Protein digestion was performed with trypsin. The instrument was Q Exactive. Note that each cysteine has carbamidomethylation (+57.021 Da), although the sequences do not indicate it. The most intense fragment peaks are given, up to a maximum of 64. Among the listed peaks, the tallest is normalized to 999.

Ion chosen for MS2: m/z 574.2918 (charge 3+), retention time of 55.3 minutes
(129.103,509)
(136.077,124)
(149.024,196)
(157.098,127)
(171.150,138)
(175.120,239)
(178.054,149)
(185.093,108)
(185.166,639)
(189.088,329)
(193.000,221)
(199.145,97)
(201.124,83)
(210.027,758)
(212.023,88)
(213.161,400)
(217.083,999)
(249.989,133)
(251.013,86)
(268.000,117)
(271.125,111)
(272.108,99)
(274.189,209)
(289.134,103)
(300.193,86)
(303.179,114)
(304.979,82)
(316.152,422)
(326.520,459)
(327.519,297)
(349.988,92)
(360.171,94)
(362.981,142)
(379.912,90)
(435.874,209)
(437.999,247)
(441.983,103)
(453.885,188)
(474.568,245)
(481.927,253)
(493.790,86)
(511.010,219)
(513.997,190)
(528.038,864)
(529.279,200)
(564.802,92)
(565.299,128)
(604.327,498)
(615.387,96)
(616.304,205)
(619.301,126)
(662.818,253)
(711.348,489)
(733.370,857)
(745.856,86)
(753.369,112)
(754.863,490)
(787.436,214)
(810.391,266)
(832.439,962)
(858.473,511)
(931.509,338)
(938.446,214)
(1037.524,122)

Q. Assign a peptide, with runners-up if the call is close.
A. VLSPSAEVQGHSPEQR
Confidence: confident, 99%
Runners-up: none in contention

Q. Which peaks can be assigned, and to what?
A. a2 = 185.166, y14++ = 754.863, y13++ = 711.348, b2 = 213.161, y7 = 810.391, y12++ = 662.818, y13+++ = 474.568, y1 = 175.120, y8 = 938.446, y5 = 616.304, y4 = 529.279, y11++ = 619.301, y9 = 1037.524, y2 = 303.179, y6 = 753.369, y14-H2O++ = 745.856, b3 = 300.193
Likely co-fragmented peptide: SEVVEGCIVR/2 at m/z 574.29, with b2 = 217.083, y2 = 274.189, b3 = 316.152, y5 = 604.327, y6 = 733.370, y7 = 832.439, y8 = 931.509